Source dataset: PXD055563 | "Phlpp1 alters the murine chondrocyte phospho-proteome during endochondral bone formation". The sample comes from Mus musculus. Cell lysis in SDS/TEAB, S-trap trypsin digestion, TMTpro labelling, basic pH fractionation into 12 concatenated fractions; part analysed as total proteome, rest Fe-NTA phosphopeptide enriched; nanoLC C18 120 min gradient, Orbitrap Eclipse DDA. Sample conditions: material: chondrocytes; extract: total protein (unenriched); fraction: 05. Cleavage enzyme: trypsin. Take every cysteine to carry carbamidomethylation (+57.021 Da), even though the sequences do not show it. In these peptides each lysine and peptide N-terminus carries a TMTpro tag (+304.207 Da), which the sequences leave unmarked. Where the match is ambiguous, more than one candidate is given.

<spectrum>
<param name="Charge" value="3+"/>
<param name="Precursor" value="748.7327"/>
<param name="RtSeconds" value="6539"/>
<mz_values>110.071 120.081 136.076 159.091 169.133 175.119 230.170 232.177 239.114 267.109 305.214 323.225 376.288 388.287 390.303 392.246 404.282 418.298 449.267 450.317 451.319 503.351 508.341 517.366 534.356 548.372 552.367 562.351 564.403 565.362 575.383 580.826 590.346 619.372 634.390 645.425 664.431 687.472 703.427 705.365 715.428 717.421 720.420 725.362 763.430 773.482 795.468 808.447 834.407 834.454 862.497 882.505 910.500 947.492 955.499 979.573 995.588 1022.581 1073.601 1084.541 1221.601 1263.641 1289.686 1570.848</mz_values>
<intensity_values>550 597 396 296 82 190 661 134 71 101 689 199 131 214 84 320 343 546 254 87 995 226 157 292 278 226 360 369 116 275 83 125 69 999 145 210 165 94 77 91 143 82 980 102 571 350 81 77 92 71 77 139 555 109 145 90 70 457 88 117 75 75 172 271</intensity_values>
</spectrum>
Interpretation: VVMEFLHECMVNK
How sure: confident
Chemical formula: C87[13C]14H164N20[15N]4O26S3; Theoretical neutral mass: 2243.1762 Da; Error: +0.0 ppm; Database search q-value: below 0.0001; Measured neutral mass: 2243.176 Da; Order not fixed by the main ion series: none
Annotation:
| m/z | ion |
|---|---|
| 451.319 | y1 |
| 565.362 | y2 |
| 664.431 | y3 |
| 795.468 | y4 |
| 955.499 | y5 |
| 1084.541 | y6 |
| 1221.601 | y7 |
| 404.282 | b1 |
| 503.351 | b2 |
| 634.390 | b3 |
| 763.430 | b4 |
| 910.500 | b5 |
| 580.826 | b7++ |
| 1289.686 | b8 |
| 725.362 | b9++ |
| 376.288 | a1 |
| 882.505 | a5 |
| 110.071 | immonium H |
| 120.081 | immonium F |
| 305.214 | cleaved tag |
Further peaks fit a co-eluting peptide: LVQQWNLQDNDDDQLFYTK (4+, m/z 748.64): b2 517.366, y2 552.367, b3 645.425, y3 715.428, b4 773.482, y4 862.497, b6 1073.601